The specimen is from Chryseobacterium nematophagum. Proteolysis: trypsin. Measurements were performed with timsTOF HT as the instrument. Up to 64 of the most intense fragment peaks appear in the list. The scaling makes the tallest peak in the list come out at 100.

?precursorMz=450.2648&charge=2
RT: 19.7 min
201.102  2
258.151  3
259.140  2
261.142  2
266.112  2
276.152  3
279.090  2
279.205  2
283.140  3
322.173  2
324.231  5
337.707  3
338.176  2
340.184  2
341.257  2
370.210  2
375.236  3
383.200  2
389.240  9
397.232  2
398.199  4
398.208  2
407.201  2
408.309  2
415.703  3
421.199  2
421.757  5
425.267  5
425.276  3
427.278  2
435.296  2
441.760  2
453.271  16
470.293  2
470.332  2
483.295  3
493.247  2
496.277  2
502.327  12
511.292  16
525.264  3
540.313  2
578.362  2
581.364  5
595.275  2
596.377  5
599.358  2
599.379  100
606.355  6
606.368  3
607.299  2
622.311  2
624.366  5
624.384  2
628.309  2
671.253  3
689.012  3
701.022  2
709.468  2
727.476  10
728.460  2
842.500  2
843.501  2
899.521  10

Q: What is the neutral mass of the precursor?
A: 898.515 Da = 2 × (m/z − 1.00728).

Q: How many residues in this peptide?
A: Its length is 8 residues.

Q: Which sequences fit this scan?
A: GPDKLIEK, probability 0.90

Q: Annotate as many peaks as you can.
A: 511.292 is b5, 502.327 is y4, 899.521 is p, 389.240 is y3, 606.355 is b6-H2O, 624.366 is b6, 596.377 is a6, 421.757 is y7++, 398.199 is b4, 483.295 is a5, 276.152 is y2, 370.210 is a4, 842.500 is y7

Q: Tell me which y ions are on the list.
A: y2, y3, y4 and y7.

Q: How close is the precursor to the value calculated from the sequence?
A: Theoretical m/z 450.2635; mass error +3.0 ppm.